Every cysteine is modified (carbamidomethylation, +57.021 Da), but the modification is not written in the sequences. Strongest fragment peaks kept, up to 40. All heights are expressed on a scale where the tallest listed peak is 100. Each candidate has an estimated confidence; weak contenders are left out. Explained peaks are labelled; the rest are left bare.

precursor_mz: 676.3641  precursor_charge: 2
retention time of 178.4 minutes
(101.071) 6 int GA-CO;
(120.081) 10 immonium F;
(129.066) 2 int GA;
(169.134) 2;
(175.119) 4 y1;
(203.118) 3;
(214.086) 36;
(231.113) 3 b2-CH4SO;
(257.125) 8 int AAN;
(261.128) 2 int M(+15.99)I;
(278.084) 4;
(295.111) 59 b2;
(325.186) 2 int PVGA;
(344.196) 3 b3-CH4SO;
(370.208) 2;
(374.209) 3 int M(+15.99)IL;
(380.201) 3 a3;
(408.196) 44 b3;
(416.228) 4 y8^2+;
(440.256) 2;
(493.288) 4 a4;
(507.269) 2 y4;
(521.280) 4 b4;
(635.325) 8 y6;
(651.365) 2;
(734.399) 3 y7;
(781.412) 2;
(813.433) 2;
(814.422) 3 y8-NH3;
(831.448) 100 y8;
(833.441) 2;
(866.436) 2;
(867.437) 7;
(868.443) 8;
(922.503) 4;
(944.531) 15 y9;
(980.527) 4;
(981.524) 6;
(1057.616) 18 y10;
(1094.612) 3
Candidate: FM(+15.99)ILPVGAANFR
Reliability: 99%
Mods: oxidation on M2
Precursor mass error: +1.3 ppm
Source protein: Alpha-enolase (ENO1, P06733)
Location: 168-179
Organism: Homo sapiens
Measured neutral mass: 1350.714 Da
Residues the ladder does not order: F1-M2, G7-A8, A9-F11

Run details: Source organism: Homo sapiens. Experimental condition: method: Q Exactive, LC-MS/MS. The peptide ions were fragmented by HCD.